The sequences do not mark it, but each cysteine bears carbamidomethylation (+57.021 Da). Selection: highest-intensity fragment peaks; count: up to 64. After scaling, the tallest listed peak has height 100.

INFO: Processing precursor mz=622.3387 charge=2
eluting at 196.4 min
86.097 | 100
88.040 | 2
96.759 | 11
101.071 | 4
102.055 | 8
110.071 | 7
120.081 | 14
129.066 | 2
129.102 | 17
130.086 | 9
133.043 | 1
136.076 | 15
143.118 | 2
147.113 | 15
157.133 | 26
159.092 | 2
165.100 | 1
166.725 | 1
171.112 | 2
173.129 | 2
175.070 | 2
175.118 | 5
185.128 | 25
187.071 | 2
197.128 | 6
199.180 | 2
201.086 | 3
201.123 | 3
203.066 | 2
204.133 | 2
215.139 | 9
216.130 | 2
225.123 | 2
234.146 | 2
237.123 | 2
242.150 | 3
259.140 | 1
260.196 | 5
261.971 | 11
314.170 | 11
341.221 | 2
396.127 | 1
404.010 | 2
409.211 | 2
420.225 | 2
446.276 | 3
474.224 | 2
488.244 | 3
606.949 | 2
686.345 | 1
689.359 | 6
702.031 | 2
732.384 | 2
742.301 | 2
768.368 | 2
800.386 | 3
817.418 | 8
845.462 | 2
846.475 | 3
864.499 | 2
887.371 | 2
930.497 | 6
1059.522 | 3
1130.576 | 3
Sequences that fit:
#1 IAELQNEWLK 99%
Modified residues: none; Formula: C57H90N14O17; Calculated monoisotopic mass: 1242.6608 Da; Mass error: +1.6 ppm; Explained intensity: 63%; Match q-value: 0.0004; Precursor neutral mass: 1242.663 Da
Peaks accounted for: 147.113 y1, 260.196 y2, 446.276 y3, 689.359 y5, 817.418 y6, 409.211 y6^2, 930.497 y7, 1130.576 y9, 185.128 b2, 314.170 b3, 129.102 y1-18, 130.086 y1-17, 800.386 y6-17, 157.133 a2, 201.086 internal-AE, 242.150 internal-LQ, 86.097 Imm-L/I, 101.071 Imm-Q, 102.055 Imm-E, 159.092 Imm-W

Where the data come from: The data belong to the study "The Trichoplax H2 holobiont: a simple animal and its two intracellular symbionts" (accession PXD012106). Source species: Trichoplax sp. H2. Conditions of this sample: material: whole animals. The digesting enzyme was trypsin. Instrument: Q Exactive, HCD.